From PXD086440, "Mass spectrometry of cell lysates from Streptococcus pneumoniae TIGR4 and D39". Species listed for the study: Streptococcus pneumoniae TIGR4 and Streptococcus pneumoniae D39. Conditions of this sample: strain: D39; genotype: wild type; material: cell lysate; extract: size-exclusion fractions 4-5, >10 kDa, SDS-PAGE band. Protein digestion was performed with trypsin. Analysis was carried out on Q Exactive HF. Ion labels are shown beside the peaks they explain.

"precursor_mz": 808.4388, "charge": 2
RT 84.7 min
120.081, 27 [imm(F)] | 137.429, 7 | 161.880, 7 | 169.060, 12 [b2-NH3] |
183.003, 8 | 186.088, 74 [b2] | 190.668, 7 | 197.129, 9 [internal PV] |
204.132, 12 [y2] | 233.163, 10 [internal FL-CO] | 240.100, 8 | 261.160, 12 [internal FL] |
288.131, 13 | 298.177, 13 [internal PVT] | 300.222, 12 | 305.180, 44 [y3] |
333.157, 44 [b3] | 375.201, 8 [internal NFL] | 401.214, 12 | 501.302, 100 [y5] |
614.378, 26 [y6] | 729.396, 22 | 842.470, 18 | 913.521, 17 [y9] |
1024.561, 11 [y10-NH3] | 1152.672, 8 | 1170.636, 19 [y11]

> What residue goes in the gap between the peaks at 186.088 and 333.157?
The two peaks differ by 147.069; this matches phenylalanine (F), residue mass 147.068.

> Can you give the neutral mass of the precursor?
1614.863 Da, from (m/z − 1.00728) × 2.

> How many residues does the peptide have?
15 residues long.

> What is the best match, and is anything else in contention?
ANFLEQALDLPVTGK, 0.99